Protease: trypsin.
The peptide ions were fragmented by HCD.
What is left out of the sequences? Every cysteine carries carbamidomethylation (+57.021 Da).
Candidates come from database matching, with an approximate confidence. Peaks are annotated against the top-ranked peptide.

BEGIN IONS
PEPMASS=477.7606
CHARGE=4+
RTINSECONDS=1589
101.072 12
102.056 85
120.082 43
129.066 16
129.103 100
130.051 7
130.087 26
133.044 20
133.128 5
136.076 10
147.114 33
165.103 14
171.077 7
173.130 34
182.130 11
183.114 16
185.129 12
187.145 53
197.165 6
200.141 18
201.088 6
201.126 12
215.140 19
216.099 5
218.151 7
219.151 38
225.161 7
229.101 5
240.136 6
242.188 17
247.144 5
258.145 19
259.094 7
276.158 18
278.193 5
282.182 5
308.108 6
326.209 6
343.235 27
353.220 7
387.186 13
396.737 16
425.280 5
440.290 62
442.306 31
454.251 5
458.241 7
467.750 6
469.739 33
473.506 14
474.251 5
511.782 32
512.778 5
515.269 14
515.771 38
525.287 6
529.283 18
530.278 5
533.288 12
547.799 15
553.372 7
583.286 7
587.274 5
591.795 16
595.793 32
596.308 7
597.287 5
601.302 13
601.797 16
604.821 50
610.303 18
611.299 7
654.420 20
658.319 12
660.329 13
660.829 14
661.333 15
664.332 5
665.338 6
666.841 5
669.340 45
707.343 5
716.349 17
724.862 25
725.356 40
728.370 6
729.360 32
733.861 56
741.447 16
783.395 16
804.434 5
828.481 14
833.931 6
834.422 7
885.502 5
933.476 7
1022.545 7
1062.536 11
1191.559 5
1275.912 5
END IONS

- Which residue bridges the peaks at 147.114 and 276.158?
  Difference 129.044, in line with glutamate (E) (residue mass 129.043).

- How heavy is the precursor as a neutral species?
  Using (m/z − 1.00728) × 4, the mass is 1907.013 Da.

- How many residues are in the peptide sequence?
  It has 15 residues.

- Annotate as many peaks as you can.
  E immonium 102.06
y1-H2O+ 129.10
y1-NH3+ 130.09
Y immonium 136.08
y1+ 147.11
b2-NH3+ 225.16
b2+ 242.19
y2-H2O+ 258.15
y2+ 276.16
b3-NH3+ 326.21
b3+ 343.24
y3-H2O+ 387.19
b4-NH3+ 425.28
b4+ 442.31
prec-NH3++++ 473.51
y4+ 533.29
y8++ 547.80
y9-NH3++ 596.31
y9++ 604.82
y10-H2O++ 660.33
y10-NH3++ 660.83
y10-NH3++ isotope 661.33
y10++ 669.34
y11-H2O++ 724.86
y11-NH3++ 725.36
y11++ 733.86
y12++ 783.40
y13++ 833.93

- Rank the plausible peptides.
  1. KLTVEENYRLEKEEK [0.99]